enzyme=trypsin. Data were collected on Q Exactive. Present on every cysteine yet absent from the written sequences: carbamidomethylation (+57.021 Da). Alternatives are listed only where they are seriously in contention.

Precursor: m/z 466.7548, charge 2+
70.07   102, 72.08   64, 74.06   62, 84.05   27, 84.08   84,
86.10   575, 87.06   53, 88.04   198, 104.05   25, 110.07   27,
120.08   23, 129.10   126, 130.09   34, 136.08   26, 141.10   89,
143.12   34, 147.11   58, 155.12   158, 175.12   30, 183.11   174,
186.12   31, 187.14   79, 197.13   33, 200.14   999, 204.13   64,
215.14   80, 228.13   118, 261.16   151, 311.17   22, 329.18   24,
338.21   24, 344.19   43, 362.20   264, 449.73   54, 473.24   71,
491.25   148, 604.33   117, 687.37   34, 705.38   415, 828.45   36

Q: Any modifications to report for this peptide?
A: The answer is no.

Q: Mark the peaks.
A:
immonium T 74.06
immonium E-18 84.05
immonium K-17 84.08
immonium L/I 86.10
a(1) 87.06
y(1)-18 129.10
y(1)-17 130.09
y(1) 147.11
y(2)-18 186.12
int(IT-28) 187.14
int(IT-18) 197.13
a(2) 200.14
y(2) 204.13
int(IT) 215.14
b(2) 228.13
y(3) 261.16
b(3)-18 311.17
b(3) 329.18
y(4) 362.20
y(5)-18 473.24
y(5) 491.25
y(6) 604.33
y(7)-18 687.37
y(7) 705.38

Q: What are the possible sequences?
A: {"NITLETGGK": "99%"}

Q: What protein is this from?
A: Aldehyde dehydrogenase domain-containing protein (MDCFG202_LOCUS389679, A0A9N8RIM4, Gibberella zeae), residues 321 to 329; number of other genes with the same peptide: 2.

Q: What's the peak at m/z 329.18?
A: m/z 329.18 = b(3); the first 3 residues (NIT), charge 1+.

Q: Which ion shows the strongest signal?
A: The peak at m/z 200.14 comes from a(2), that is, the first 2 residues (NI), charge 1+, minus CO.